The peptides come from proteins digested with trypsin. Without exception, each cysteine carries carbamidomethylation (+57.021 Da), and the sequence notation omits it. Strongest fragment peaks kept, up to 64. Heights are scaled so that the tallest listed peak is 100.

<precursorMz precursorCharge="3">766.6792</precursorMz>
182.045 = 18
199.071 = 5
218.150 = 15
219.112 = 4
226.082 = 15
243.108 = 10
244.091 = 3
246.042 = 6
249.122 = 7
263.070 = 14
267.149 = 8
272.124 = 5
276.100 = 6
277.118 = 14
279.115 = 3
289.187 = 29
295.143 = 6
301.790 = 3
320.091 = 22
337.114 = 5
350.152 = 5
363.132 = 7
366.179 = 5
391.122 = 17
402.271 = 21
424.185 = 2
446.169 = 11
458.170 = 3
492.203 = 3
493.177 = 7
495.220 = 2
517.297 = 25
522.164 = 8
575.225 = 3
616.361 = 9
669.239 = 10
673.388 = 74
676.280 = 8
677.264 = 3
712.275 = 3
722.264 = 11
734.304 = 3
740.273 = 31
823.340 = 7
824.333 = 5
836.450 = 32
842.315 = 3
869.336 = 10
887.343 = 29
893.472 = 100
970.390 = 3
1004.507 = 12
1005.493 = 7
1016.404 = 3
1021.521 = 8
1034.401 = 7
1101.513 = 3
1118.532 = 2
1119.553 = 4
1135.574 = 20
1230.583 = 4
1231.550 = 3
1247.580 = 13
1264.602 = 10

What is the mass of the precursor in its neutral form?
2297.016 Da, i.e. (m/z − 1.00728) × 3.

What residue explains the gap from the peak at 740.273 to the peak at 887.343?
Observed 147.070, residue mass 147.068, matched to phenylalanine (F).

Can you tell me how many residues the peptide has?
Residues: 21.

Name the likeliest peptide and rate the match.
DM[+15.9949]GAMFAFFENQGYGVDIAAK
Certainty: very strong, 99%
Alternatives: nothing close

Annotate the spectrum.
199.071 (b2-CH4SO); 218.150 (y2); 219.112 (internal FA); 226.082 (internal EN-H2O); 243.108 (internal NQ); 244.091 (internal EN); 249.122 (internal FE-CO); 263.070 (b2); 267.149 (internal FF-CO); 272.124 (internal GVD); 276.100 (internal M[+15.9949]GA); 277.118 (internal FE); 279.115 (internal MF); 289.187 (y3); 295.143 (internal FF); 320.091 (b3); 350.152 (internal AMF); 366.179 (internal FAF); 402.271 (y4); 424.185 (internal FFE); 458.170 (b5-CH4SO); 495.220 (internal AFFE); 517.297 (y5); 522.164 (b5); 616.361 (y6); 669.239 (b6); 673.388 (y7); 712.275 (a7); 722.264 (b7-H2O); 740.273 (b7); 823.340 (b8-CH4SO); 836.450 (y8); 869.336 (b8-H2O); 887.343 (b8); 893.472 (y9); 1004.507 (y10-NH3); 1016.404 (b9-H2O); 1021.521 (y10); 1034.401 (b9); 1135.574 (y11); 1247.580 (y12-NH3)

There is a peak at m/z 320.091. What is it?
What appears at m/z 320.091 is b3, namely the first 3 residues (DMG), charge 1+.

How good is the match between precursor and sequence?
Theory gives m/z 766.6784; the error is then +1.1 ppm.

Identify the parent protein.
NmrA-like domain-containing protein (SMACR_05656, A0A8S8ZG92), residues 264 to 284.